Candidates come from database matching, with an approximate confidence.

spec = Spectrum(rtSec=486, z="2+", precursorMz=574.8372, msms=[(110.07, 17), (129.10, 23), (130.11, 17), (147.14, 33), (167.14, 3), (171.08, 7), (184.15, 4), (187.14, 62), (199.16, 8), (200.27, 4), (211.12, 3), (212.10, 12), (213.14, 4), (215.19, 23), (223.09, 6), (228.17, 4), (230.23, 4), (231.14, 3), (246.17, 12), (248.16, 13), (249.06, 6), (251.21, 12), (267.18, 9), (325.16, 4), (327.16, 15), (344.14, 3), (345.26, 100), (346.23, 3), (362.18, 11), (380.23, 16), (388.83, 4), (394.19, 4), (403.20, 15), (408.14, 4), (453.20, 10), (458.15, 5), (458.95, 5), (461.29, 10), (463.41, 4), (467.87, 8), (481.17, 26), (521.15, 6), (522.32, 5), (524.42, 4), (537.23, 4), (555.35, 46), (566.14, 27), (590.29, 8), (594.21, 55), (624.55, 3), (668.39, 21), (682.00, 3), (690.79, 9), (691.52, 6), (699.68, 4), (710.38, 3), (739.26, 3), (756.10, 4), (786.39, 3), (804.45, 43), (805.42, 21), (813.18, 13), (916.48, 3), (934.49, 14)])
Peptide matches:
#1 TLEHLPIPTK (99%)
Modified residues: none; Chemical formula: C53H89N13O15; Theoretical neutral mass: 1147.6601 Da; Intensity explained: 69%; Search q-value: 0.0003; Order not shown by the fragments: none
Matched peaks: y3 at 345.26 | a2 at 187.14 | b5 at 594.21 | y5 at 555.35 | b7 at 804.45 | y1 at 147.14 | prec-H2O^2 at 566.14 | b4 at 481.17 | y1-H2O at 129.10 | b2 at 215.19 | y6 at 668.39 | immonium H at 110.07 | y3-H2O or b3-NH3 at 327.16 | y7^2 or b7^2 at 403.20 | y8 at 934.49 | y2 at 248.16 | a4 at 453.20 | y8^2 at 467.87 | y4 at 458.15 | y2-H2O at 230.23 | y5-H2O at 537.23 | y9^2 at 524.42 | y8-H2O at 916.48 | b3 at 344.14 | b7-H2O at 786.39

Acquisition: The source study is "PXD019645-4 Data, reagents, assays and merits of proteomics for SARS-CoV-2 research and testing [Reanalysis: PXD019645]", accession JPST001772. Proteolytic enzyme: trypsin. The instrument was Orbitrap Fusion Lumos. Expect fragment mass errors of up to 0.5 m/z.